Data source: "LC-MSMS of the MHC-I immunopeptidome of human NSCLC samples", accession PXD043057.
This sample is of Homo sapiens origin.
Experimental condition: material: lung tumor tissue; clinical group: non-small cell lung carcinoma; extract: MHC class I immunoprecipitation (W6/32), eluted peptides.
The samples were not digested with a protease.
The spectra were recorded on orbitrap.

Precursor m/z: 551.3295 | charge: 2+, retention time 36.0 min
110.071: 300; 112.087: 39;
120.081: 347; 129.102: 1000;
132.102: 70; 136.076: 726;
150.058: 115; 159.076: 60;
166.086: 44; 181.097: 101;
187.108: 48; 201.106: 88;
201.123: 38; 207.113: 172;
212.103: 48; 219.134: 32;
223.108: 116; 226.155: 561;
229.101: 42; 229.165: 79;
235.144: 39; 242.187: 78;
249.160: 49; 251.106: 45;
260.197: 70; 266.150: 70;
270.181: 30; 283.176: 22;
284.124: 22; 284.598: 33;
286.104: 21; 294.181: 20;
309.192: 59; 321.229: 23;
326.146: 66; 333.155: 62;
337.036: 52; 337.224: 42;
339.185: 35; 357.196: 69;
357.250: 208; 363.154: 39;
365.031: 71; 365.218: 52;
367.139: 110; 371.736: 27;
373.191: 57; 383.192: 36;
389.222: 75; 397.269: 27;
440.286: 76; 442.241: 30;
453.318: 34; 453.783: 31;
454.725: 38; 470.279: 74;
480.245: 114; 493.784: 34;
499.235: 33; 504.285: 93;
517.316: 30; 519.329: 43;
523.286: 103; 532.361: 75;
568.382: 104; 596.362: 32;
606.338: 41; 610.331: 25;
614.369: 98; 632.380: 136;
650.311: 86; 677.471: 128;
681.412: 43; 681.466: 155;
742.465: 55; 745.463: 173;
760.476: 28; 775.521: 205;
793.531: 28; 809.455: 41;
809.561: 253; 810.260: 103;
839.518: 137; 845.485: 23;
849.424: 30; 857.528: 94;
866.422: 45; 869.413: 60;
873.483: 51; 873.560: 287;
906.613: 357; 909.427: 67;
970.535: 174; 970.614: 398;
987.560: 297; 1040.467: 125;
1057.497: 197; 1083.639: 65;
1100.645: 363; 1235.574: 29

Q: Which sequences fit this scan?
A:
1. MPKIKM[+15.9949]PKI: 0.99

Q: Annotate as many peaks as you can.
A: y1 at 132.10; a2 at 201.11; b2 at 229.10; y2-H2O at 242.19; y2 at 260.20; b3-H2O at 339.19; b3 at 357.20; y3 at 357.25; y4-CH4SO at 440.29; b4 at 470.28; y4 at 504.29; precursor-CH4SO^2 at 519.33; y5-CH4SO at 568.38; y5 at 632.38; b6-CH4SO at 681.41; y6-CH4SO at 681.47; y6 at 745.46; y7-CH4SO at 809.56; y7 at 873.56; y8-CH4SO at 906.61; y8 at 970.61

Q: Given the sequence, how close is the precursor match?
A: The calculated m/z comes out at 551.3298, for an error of -0.5 ppm.

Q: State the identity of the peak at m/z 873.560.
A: The annotation at m/z 873.560 is y7, which stands for the last 7 residues (KIKMPKI), charge 1+.

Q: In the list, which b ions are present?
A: b2, b3 and b4.

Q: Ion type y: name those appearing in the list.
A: y1, y2, y3, y4, y5, y6, y7 and y8.